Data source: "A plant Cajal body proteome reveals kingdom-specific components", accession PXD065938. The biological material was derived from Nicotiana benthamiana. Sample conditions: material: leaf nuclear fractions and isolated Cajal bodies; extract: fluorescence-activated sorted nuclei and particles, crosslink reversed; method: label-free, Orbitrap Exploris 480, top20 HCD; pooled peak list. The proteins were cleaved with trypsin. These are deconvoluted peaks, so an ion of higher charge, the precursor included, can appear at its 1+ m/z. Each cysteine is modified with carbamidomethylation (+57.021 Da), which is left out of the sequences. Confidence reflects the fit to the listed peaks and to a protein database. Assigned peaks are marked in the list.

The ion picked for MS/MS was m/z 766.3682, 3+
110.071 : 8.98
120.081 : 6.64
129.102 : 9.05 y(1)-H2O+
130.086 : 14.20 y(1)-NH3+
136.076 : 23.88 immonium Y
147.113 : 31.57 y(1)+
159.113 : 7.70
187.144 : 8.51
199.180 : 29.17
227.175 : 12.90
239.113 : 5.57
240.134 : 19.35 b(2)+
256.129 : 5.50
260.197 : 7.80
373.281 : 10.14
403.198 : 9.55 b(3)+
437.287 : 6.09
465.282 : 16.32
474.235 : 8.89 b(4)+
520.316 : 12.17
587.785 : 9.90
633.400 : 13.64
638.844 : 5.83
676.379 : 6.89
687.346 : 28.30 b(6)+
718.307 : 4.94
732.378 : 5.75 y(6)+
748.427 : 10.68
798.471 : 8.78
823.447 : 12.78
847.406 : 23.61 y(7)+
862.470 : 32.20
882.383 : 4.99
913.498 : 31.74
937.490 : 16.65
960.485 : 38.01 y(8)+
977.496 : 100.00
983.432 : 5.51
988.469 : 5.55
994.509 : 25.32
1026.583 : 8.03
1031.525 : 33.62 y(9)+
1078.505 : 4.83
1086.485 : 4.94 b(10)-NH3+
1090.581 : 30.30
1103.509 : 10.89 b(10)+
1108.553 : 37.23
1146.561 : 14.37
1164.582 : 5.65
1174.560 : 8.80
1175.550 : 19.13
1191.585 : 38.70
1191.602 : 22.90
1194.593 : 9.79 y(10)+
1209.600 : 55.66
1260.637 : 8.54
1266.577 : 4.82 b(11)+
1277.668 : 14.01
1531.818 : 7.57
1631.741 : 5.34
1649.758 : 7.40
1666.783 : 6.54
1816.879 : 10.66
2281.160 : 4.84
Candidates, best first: {"(+26)-VNYANVSTNNYALDEVEEVK": "80%"}
Precursor neutral mass: 2296.083 Da